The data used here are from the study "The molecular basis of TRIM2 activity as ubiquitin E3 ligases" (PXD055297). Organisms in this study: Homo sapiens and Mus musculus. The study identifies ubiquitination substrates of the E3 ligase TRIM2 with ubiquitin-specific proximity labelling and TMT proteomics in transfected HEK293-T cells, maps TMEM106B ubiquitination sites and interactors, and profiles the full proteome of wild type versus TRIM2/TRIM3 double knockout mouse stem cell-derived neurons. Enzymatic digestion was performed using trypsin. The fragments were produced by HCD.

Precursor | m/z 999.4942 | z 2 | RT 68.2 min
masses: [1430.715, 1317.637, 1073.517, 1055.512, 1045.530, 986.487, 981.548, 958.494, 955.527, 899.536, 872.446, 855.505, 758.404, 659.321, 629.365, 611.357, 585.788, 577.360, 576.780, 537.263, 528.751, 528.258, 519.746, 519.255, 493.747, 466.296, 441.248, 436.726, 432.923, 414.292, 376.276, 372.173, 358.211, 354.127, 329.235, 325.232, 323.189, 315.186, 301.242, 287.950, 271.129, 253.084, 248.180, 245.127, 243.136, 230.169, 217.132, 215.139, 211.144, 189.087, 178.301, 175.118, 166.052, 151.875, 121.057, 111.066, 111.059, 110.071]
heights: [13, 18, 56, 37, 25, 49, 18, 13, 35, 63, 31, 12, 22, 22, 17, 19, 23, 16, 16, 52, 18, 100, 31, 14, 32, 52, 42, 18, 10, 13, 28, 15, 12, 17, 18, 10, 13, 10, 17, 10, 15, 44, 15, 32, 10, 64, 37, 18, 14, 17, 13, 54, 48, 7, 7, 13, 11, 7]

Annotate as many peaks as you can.
* 110.071 = immonium H
* 166.052 = y1
* 189.087 = y2-CH4SO
* 215.139 = LT internal
* 217.132 = PF-CO internal
* 230.169 = tag ion
* 245.127 = PF internal
* 253.084 = y2
* 301.242 = a1
* 329.235 = b1
* 354.127 = y3
* 358.211 = PFL internal
* 466.296 = b2
* 528.258 = b7-H2O^2
* 528.751 = b7-NH3^2
* 537.263 = b7^2
* 576.780 = b8-H2O^2
* 585.788 = b8^2
* 629.365 = b3
* 659.321 = b9^2
* 758.404 = b4
* 872.446 = b5
* 958.494 = a6
* 986.487 = b6
* 1055.512 = b7-H2O
* 1073.517 = b7
* 1317.637 = b9
* 1430.715 = b10

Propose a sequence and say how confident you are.
1. [+229.1629]-VHYENNSPFLTITSM[+15.9949]: 99%

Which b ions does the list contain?
b1, b2, b3, b4, b5, b6, b7, b8, b9 and b10.

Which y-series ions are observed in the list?
y1, y2 and y3.